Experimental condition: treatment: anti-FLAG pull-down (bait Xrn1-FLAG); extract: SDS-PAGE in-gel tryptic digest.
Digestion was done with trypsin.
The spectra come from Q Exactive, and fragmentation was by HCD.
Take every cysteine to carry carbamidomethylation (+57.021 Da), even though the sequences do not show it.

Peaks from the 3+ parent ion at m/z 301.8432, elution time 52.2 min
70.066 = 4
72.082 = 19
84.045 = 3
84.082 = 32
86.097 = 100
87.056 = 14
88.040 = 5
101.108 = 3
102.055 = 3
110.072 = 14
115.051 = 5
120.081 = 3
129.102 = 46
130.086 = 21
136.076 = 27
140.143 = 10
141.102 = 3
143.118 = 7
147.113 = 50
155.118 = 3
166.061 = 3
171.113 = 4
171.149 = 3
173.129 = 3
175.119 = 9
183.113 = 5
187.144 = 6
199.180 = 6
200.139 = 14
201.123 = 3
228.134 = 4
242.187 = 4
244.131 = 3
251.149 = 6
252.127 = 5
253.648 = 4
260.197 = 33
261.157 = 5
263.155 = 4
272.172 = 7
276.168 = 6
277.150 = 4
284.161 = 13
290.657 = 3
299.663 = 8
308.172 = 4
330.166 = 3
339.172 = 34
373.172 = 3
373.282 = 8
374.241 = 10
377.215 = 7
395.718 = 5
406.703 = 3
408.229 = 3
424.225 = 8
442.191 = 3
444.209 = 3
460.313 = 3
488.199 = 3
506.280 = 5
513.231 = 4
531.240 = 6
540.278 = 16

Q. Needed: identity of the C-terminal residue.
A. Lysine (K)

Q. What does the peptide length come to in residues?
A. The peptide has 8 residues.

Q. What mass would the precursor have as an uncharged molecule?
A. 902.508 Da. Working: subtract the proton mass 1.00728 from the m/z, then multiply by 3.

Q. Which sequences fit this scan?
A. AKEDSLIK - firm, 99%

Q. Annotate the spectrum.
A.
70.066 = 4 unassigned
72.082 = 19 unassigned
84.045 = 3 immonium E-H2O
84.082 = 32 immonium K-NH3
86.097 = 100 immonium L/I
87.056 = 14 unassigned
88.040 = 5 immonium D
101.108 = 3 immonium K
102.055 = 3 immonium E
110.072 = 14 unassigned
115.051 = 5 unassigned
120.081 = 3 unassigned
129.102 = 46 y1-H2O
130.086 = 21 y1-NH3
136.076 = 27 unassigned
140.143 = 10 unassigned
141.102 = 3 unassigned
143.118 = 7 unassigned
147.113 = 50 y1
155.118 = 3 unassigned
166.061 = 3 unassigned
171.113 = 4 unassigned
171.149 = 3 unassigned
173.129 = 3 unassigned
175.119 = 9 unassigned
183.113 = 5 b2-NH3
187.144 = 6 y3 2+
199.180 = 6 unassigned
200.139 = 14 b2
201.123 = 3 unassigned
228.134 = 4 unassigned
242.187 = 4 y2-H2O
244.131 = 3 unassigned
251.149 = 6 unassigned
252.127 = 5 unassigned
253.648 = 4 unassigned
260.197 = 33 y2
261.157 = 5 unassigned
263.155 = 4 unassigned
272.172 = 7 unassigned
276.168 = 6 unassigned
277.150 = 4 unassigned
284.161 = 13 unassigned
290.657 = 3 unassigned
299.663 = 8 unassigned
308.172 = 4 unassigned
330.166 = 3 unassigned
339.172 = 34 unassigned
373.172 = 3 int KED
373.282 = 8 y3
374.241 = 10 unassigned
377.215 = 7 unassigned
395.718 = 5 unassigned
406.703 = 3 unassigned
408.229 = 3 y7-NH3 2+
424.225 = 8 unassigned
442.191 = 3 unassigned
444.209 = 3 b4
460.313 = 3 y4
488.199 = 3 unassigned
506.280 = 5 unassigned
513.231 = 4 b5-H2O
531.240 = 6 b5
540.278 = 16 unassigned